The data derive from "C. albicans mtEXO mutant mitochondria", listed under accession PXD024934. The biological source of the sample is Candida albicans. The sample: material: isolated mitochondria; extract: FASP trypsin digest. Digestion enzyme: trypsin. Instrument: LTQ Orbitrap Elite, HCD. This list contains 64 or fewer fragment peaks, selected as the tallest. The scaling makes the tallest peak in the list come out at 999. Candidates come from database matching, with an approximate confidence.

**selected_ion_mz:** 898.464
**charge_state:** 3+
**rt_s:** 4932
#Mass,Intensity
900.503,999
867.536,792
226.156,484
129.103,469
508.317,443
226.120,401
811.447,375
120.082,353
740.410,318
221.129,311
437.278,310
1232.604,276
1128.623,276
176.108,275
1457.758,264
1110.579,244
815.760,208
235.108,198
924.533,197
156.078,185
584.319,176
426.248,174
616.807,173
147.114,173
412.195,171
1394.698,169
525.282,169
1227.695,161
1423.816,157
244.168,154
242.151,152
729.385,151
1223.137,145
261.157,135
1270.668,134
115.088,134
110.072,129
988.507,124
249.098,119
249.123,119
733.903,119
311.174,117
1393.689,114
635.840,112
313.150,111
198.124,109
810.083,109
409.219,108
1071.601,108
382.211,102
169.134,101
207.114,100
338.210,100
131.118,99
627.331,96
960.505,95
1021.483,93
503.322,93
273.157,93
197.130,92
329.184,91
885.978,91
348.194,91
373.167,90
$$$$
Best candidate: FTPQSTLNFTVPKPTAETDDKVEK
Est. probability: 90%
Mods: none; Elemental formula: C120H189N29O41; Theoretical neutral mass: 2692.3596 Da; Explained intensity: 23%; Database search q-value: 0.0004; Protein match: Ist2p (IST2, A0A1D8PE41); Neutral mass: 2692.370 Da; Order not fixed by the main ion series: F1-T2, P3-Q4, S5-V11, P12-K13, P14-D20, K21-E23
What each peak is:
129.103	y1-H2O+
120.082	Imm-F
221.129	a2+
1232.604	y11+
1457.758	y13+
1110.579	y20++
815.760	y22+++
616.807	y11++
147.114	y1+
729.385	y13++
1223.137	y22++
249.123	b2+
503.322	y4+